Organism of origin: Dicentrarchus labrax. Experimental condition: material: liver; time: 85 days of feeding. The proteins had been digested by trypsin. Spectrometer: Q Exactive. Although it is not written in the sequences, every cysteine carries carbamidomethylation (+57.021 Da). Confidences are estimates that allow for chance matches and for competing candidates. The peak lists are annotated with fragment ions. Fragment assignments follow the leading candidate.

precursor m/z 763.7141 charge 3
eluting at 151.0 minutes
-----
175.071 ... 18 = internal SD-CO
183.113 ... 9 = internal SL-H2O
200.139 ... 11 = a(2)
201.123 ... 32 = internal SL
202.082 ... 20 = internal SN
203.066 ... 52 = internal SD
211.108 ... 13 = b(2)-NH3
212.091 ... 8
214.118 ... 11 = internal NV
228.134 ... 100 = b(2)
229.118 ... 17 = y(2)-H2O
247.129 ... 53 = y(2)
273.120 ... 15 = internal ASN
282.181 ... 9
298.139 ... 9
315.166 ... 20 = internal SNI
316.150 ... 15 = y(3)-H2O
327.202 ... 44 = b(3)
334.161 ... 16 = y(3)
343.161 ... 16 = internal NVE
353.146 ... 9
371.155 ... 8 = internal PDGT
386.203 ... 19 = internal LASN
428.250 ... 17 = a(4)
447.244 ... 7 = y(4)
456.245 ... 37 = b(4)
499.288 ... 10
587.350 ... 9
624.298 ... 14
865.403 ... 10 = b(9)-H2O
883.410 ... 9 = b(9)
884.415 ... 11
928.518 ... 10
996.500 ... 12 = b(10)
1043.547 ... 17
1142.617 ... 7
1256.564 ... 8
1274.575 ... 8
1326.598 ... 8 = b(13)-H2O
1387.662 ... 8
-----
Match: INVEPDGTGLTCSLASNILSDL (90%)
Modified residues: only the fixed ones; Molecular formula: C96H161N25O37S; Theoretical neutral mass: 2288.1206 Da; Error: -0.1 ppm; Bonds covered: 8 of 21; Precursor neutral mass: 2288.120 Da; Order not fixed by the main ion series: I1-N2, P5-G9, T11-I18, D21-L22